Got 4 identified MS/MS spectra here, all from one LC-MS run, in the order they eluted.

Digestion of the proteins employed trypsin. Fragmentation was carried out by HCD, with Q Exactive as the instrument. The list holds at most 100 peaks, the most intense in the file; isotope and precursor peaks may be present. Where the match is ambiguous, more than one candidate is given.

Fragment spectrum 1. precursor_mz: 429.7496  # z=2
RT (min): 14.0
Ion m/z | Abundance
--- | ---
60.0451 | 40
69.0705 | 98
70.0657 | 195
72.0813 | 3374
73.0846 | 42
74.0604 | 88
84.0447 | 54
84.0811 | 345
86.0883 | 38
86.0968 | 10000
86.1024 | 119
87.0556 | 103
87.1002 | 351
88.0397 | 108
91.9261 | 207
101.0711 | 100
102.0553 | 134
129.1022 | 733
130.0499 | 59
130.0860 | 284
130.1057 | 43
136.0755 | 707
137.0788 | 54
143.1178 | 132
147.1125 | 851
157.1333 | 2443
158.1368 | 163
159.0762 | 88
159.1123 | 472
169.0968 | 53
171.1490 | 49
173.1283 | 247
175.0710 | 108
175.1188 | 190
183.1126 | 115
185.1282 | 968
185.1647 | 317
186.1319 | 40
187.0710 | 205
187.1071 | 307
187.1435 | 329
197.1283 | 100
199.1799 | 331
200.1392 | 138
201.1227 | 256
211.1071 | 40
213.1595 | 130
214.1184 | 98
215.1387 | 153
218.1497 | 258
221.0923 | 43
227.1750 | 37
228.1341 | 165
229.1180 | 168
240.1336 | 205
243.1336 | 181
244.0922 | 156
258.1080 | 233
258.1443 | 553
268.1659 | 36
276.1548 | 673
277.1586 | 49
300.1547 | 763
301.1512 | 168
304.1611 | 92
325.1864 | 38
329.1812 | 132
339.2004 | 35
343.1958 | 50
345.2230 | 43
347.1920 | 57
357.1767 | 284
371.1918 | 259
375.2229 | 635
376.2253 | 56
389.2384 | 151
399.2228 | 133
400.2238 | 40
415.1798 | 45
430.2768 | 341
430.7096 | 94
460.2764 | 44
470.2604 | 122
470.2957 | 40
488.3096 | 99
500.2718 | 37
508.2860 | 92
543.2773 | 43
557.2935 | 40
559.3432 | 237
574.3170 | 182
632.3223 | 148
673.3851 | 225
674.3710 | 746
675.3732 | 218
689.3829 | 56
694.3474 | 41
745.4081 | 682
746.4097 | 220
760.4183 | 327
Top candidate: LADAIVEK
P(correct): 99%
Annotation:
y1 147.11
y2 276.15
y3 375.22
y4 488.31
y5 559.34
y6 674.37
y7 745.41
b2 185.13
b3 300.15
b4 371.19
y1-H2O 129.10
y1-NH3 130.09
y2-H2O 258.14
y4-H2O 470.30
a2 157.13
a4 343.20
AD-CO internal 159.08
IV-CO internal 185.16
AD internal 187.07
VE-CO internal 201.12
VE-H2O internal 211.11
IV internal 213.16
VE internal 229.12
ADA internal 258.11
DAIV internal 399.22
Imm-V 72.08
Imm-E-H2O 84.04
Imm-K-NH3 84.08
Imm-L/I 86.10
Imm-D 88.04
Imm-E 102.06
Imm-V isotope 73.08
Imm-L/I isotope 87.10
y1-H2O isotope 130.11
a2 isotope 158.14
b2 isotope 186.13
y2 isotope 277.16
y3 isotope 376.23
DAIV internal isotope 400.22
y6 isotope 675.37
y7 isotope 746.41

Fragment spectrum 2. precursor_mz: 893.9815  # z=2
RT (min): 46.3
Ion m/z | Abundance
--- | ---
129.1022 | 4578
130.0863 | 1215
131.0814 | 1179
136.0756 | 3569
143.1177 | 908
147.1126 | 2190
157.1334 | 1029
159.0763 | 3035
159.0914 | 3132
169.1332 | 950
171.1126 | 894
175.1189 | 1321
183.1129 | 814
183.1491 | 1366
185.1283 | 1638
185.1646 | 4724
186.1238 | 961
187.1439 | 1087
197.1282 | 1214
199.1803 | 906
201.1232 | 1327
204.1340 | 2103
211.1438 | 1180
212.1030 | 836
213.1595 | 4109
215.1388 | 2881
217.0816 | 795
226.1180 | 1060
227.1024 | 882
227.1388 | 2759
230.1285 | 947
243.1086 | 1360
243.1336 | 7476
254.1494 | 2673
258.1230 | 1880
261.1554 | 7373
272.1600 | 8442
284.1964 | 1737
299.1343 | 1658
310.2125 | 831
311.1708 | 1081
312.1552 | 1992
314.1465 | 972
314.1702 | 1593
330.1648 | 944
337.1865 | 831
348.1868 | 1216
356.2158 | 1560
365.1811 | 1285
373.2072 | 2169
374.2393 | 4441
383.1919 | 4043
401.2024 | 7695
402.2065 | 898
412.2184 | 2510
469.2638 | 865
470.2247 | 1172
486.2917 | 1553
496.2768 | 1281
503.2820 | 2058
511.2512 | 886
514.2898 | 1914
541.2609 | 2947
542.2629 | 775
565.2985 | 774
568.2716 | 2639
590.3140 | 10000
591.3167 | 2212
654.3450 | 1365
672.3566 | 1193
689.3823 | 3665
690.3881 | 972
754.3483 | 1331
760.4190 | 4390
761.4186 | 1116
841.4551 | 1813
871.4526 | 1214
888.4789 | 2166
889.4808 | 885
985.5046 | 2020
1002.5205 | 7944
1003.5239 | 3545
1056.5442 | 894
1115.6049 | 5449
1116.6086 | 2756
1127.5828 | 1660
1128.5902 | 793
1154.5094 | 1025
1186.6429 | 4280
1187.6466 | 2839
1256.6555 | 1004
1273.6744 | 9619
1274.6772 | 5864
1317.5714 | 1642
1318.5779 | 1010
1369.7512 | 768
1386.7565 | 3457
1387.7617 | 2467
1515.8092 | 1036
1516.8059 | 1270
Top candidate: SALELSALNQAVSELGGK
P(correct): 99%
Annotation:
y1 147.11
y2 204.13
y3 261.16
y4 374.24
y5 503.28
y6 590.31
y7 689.38
y8 760.42
y9 888.48
y10 1002.52
y11 1115.60
y12 1186.64
y13 1273.67
y14 1386.76
y15 1515.81
b2 159.08
b3 272.16
b4 401.20
b5 514.29
b7 672.36
y1-H2O 129.10
y1-NH3 130.09
y2-H2O 186.12
y9-NH3 871.45
y13-NH3 1256.66
y17-H2O 2+ 841.46
b3-H2O 254.15
b4-H2O 383.19
b5-H2O 496.28
b7-H2O 654.35
a2 131.08
a4 373.21
a5 486.29
AV-CO internal 143.12
AL-CO internal 157.13
AV internal 171.11
LS-H2O internal 183.11
AL internal 185.13
LS internal 201.12
LE-CO internal 215.14
SE internal 217.08
NQ internal 243.11
LE internal 243.13
ELS-H2O internal 312.16
NQA internal 314.15
ALE internal 314.17
ELS internal 330.16
LEL internal 356.22
b4 isotope 402.21
y6 isotope 591.32
y7 isotope 690.39
y8 isotope 761.42
y9 isotope 889.48
y10 isotope 1003.52
y11 isotope 1116.61
y12 isotope 1187.65
y13 isotope 1274.68
y14 isotope 1387.76
y15 isotope 1516.81

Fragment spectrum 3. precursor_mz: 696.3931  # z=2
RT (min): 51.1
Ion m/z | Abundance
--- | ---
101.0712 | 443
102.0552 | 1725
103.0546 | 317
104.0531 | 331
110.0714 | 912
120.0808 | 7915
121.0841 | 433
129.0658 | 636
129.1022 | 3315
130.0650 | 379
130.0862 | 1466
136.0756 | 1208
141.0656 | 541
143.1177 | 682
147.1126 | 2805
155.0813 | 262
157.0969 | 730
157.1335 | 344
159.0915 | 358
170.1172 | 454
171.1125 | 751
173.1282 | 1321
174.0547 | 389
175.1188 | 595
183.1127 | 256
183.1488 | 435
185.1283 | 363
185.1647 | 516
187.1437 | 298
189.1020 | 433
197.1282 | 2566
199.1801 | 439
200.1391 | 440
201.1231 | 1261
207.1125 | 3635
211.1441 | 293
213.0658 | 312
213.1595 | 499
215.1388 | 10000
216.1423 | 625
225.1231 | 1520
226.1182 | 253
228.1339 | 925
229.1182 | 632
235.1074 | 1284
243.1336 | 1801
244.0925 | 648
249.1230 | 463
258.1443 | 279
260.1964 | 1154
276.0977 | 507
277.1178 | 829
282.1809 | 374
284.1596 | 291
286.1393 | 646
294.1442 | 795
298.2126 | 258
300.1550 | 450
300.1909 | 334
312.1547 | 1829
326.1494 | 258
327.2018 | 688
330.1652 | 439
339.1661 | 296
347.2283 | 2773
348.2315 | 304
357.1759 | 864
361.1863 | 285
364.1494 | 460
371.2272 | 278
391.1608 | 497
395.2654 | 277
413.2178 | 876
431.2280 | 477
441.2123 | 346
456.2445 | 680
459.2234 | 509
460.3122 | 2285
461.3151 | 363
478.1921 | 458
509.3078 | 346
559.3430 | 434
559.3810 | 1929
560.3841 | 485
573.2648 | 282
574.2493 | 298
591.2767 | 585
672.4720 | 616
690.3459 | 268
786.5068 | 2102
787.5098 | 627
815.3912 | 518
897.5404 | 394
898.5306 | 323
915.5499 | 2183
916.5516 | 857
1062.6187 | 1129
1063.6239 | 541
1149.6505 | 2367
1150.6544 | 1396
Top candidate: ELSFENIVLSIK
P(correct): 99%
Annotation:
y1 147.11
y2 260.20
y3 347.23
y4 460.31
y5 559.38
y7 786.51
y8 915.55
y9 1062.62
y10 1149.65
b2 243.13
b3 330.17
y1-H2O 129.10
y1-NH3 130.09
y8-H2O 897.54
y8-NH3 898.53
b2-H2O 225.12
b3-H2O 312.15
b4-H2O 459.22
b7-H2O 815.39
a1 102.06
a2 215.14
LS-CO internal 173.13
LS-H2O internal 183.11
IV-CO internal 185.16
NI-CO internal 200.14
LS internal 201.12
SF-CO internal 207.11
IV internal 213.16
NI internal 228.13
SF internal 235.11
EN internal 244.09
FE-CO internal 249.12
FE internal 277.12
VLS-H2O internal 282.18
VLS internal 300.19
NIV internal 327.20
ENI-H2O internal 339.17
ENI internal 357.18
SFE internal 364.15
FEN internal 391.16
ENIV internal 456.24
SFEN internal 478.19
Imm-F 120.08
Imm-F isotope 121.08
a2 isotope 216.14
y3 isotope 348.23
y4 isotope 461.32
y5 isotope 560.38
y7 isotope 787.51
y8 isotope 916.55
y9 isotope 1063.62
y10 isotope 1150.65

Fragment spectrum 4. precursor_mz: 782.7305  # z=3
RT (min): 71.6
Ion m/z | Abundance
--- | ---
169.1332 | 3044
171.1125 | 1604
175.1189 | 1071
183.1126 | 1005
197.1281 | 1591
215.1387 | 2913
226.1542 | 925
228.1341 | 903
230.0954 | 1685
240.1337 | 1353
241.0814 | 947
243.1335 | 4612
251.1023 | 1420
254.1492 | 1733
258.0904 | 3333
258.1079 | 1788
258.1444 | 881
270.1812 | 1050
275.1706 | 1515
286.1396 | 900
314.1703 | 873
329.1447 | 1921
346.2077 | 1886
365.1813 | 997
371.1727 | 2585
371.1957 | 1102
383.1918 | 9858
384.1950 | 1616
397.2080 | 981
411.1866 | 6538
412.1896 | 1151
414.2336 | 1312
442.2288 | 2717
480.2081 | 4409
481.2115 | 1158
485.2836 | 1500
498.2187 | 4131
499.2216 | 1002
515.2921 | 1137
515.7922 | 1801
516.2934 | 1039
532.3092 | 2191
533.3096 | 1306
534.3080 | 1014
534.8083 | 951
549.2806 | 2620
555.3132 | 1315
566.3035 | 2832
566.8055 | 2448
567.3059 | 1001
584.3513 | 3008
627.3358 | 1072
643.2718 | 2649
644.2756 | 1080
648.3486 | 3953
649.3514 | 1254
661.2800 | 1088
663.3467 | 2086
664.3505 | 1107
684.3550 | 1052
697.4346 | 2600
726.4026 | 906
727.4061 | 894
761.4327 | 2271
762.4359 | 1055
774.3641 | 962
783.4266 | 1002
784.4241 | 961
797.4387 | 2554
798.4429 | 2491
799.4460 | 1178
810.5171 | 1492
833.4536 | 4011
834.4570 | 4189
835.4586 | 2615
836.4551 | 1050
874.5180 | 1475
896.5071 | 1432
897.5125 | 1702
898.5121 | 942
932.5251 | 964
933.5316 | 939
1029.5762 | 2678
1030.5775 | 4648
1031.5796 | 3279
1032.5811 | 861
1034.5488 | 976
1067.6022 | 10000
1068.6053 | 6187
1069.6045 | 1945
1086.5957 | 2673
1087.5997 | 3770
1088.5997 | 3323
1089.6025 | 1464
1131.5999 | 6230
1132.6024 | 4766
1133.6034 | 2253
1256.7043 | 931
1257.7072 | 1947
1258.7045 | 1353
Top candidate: [-17.0265]-QEGISYIAGAELPC[+57.0215]LIVNIM[+15.9949]R
P(correct): 99%
Annotation:
y1 175.12
y4 549.28
y5 648.35
y6 761.43
y7 874.52
y8 1034.55
y9 1131.60
y9 2+ 566.30
b2 241.08
b4 411.19
b5 498.22
b6 661.28
b7 774.36
y4-CH4SO 485.28
y5-CH4SO 584.35
y6-CH4SO 697.43
y7-CH4SO 810.52
y9-CH4SO 1067.60
y9-CH4SO 2+ 534.31
y15-H2O 2+ 834.46
b5-H2O 480.21
b6-H2O 643.27
a4 383.19
GIS-H2O internal 240.13
GAE internal 258.11
GIS internal 258.14
AEL internal 314.17
AGAE internal 329.14
LPC[+57.0215] internal 371.17
a4 isotope 384.20
b4 isotope 412.19
b5-H2O isotope 481.21
b5 isotope 499.22
y9-CH4SO 2+ isotope 534.81
y9 2+ isotope 566.81
y9 2+ 2nd isotope 567.31
b6-H2O isotope 644.28
y5 isotope 649.35
y6 isotope 762.44
y9-CH4SO isotope 1068.61
y9-CH4SO 2nd isotope 1069.60
y9 isotope 1132.60
y9 2nd isotope 1133.60